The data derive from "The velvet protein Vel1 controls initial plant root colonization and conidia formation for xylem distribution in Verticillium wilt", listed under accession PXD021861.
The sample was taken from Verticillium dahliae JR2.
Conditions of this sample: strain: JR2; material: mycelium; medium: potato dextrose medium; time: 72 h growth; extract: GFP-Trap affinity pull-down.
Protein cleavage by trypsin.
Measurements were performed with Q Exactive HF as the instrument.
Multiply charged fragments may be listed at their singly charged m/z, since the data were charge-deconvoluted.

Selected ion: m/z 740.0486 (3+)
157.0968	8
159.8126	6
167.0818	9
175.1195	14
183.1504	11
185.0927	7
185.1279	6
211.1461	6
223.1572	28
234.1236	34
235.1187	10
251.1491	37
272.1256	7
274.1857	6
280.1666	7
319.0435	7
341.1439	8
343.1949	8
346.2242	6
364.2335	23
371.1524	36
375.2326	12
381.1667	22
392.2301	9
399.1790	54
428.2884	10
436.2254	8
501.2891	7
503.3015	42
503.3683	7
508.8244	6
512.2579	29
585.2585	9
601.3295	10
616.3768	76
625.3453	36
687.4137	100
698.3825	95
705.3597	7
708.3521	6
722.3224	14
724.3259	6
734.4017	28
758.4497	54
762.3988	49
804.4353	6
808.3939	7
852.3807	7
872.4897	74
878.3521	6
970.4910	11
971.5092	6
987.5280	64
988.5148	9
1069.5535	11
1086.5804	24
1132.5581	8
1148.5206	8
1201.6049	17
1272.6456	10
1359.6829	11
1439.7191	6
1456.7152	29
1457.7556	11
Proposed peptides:
1) NFHLLHPSADVDNAALQTVR | 0.99
Calculated mass: 2217.1291 Da; Precursor mass error: -2.3 ppm; Observed mass: 2217.124 Da
Fragment assignments: y1 175.1195, y2 274.1857, y3 375.2326, y4 503.3015, y5 616.3768, y6 687.4137, y7 758.4497, y8 872.4897, y9 987.5280, y10 1086.5804, y11 1201.6049, y12 1272.6456, y13 1359.6829, y14 1456.7152, b3 399.1790, b4 512.2579, b5 625.3453, b6 762.3988, b10 1132.5581, y9-17 970.4910, y10-17 1069.5535, y14-17 1439.7191, b3-18 381.1667, b13-17(2+) 722.3224, a2 234.1236, int PS-28 157.0968, int PS-18 167.0818, int PS 185.0927, int AL 185.1279, int HP 235.1187, int HL 251.1491, int LQT 343.1949, int HLL 364.2335, int PSAD 371.1524, int HLLH 501.2891